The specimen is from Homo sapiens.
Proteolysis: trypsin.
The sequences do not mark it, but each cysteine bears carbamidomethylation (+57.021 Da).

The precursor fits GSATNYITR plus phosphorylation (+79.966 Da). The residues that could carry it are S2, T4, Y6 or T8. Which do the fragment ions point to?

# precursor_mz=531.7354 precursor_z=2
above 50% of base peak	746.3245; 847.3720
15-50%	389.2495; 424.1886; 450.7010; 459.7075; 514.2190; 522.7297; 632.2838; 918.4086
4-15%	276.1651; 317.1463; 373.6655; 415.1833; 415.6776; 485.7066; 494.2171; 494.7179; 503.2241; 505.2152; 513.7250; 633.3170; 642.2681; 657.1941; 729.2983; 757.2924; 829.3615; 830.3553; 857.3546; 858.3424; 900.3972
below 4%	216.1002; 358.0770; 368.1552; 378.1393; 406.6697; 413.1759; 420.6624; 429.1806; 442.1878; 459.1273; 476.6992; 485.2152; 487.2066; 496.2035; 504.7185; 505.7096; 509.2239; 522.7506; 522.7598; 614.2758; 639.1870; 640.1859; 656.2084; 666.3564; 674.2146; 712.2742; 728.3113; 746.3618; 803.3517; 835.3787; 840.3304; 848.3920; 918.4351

The modification is placed on Y6, which gives GSATNY(+79.97)ITR. With the modification on Y6 there is a fit to y5++ at 373.6655, y4 at 632.2838 and y5 at 746.3245; with it on T4 there is not. The evidence from y2 at 276.1651, y3 at 389.2495 and b6 at 674.2146 fits Y6 and not T8. Y6 fits y4 at 632.2838, y5 at 746.3245 and y6 at 847.3720; the alternative, S2, fails to.

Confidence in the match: almost certain
Peak labels: b3 216.1002 | y2 276.1651 | b4 317.1463 | int. NY(+79.97) 358.0770 | y5++ 373.6655 | y3 389.2495 | b5-H2O 413.1759 | y6-H2O++ 415.1833 | y6-NH3++ 415.6776 | y6++ 424.1886 | y7-H2O++ 450.7010 | int. TNY(+79.97) 459.1273 | y7++ 459.7075 | y8-H2O++ 494.2171 | y8++ 503.2241 | precursor-H2O++ 522.7297 | y4-H2O 614.2758 | y4 632.2838 | b6-H2O 656.2084 | b6-NH3 657.1941 | b6 674.2146 | y5-H2O 728.3113 | y5-NH3 729.2983 | y5 746.3245 | y6-H2O 829.3615 | y6 847.3720 | y7-H2O 900.3972 | y7 918.4086